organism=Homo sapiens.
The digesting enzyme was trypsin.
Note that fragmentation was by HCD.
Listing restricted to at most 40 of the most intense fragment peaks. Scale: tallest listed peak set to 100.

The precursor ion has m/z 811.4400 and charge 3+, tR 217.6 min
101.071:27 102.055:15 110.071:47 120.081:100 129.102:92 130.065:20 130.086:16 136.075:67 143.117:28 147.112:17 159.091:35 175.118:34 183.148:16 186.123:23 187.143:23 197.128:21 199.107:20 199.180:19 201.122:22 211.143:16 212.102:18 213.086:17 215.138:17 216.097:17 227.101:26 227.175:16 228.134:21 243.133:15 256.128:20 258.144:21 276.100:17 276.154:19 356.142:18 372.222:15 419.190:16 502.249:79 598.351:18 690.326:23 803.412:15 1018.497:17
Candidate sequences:
#1 GLGKEITLLM(ox)QTLNTLSTPEEK 90%
Chemical formula: C105H182N26O37S
Calculated mass: 2431.2880 Da
Matched intensity: 39%
From protein: Alpha-taxilin (TXLNA, P40222)
Taxon: Homo sapiens
Residues whose order the peaks leave open: G1-G3, K4-I6, T7-L13, N14-T15, S17-T18, P19-E20
Interpreted peaks:
101.071 27 imm Q
102.055 15 imm E
110.071 47 unassigned
120.081 100 unassigned
129.102 92 y_1-H2O
130.065 20 unassigned
130.086 16 y_1-NH3
136.075 67 unassigned
143.117 28 a_2
147.112 17 y_1
159.091 35 unassigned
175.118 34 unassigned
183.148 16 unassigned
186.123 23 unassigned
187.143 23 unassigned
197.128 21 unassigned
199.107 20 unassigned
199.180 19 unassigned
201.122 22 unassigned
211.143 16 unassigned
212.102 18 unassigned
213.086 17 unassigned
215.138 17 unassigned
216.097 17 unassigned
227.101 26 unassigned
227.175 16 unassigned
228.134 21 b_3
243.133 15 unassigned
256.128 20 unassigned
258.144 21 y_2-H2O
276.100 17 unassigned
276.154 19 y_2
356.142 18 int. PEE
372.222 15 unassigned
419.190 16 unassigned
502.249 79 y_4
598.351 18 b_6
690.326 23 y_6
803.412 15 y_7
1018.497 17 y_9